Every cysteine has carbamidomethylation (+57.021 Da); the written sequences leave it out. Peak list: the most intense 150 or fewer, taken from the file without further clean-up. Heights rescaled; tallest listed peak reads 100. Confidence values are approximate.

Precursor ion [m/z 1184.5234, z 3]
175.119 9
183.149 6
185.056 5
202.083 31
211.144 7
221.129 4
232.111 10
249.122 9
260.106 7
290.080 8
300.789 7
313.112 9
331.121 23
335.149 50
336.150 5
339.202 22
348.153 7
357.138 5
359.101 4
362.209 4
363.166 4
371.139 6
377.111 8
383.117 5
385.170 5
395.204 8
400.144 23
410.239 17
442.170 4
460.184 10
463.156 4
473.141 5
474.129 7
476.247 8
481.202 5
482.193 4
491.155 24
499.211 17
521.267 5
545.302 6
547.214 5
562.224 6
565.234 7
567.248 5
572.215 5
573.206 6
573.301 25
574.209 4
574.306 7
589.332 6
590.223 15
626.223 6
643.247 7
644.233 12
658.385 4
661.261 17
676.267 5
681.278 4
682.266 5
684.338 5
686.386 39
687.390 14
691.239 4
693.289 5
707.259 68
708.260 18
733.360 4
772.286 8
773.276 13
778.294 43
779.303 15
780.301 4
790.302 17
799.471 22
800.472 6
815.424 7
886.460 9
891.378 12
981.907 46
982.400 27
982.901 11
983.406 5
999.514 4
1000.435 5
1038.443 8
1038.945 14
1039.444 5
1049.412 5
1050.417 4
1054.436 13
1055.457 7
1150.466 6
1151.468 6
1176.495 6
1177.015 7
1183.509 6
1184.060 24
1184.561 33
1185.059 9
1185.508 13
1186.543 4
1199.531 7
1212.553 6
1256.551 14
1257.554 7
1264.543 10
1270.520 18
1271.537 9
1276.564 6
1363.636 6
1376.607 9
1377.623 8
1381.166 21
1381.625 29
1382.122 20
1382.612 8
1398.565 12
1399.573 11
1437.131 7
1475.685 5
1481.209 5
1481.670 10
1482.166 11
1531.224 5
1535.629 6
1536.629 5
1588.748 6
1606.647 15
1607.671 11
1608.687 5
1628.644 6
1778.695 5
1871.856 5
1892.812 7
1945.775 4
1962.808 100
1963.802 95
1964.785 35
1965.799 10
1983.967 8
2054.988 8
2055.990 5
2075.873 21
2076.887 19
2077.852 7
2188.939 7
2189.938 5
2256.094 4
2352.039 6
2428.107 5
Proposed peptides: not identified
Precursor neutral mass: 3550.548 Da

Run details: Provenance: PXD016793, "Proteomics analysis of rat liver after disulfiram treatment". Organism: Rattus norvegicus. Recorded for this sample: strain: Sprague-Dawley; material: liver; treatment: none (standard diet alone); dose: 0 mg/kg body weight; medium: standard diet; time: 12 weeks. Proteins were cut into peptides with trypsin. Fragmentation by HCD; spectra measured on Q Exactive.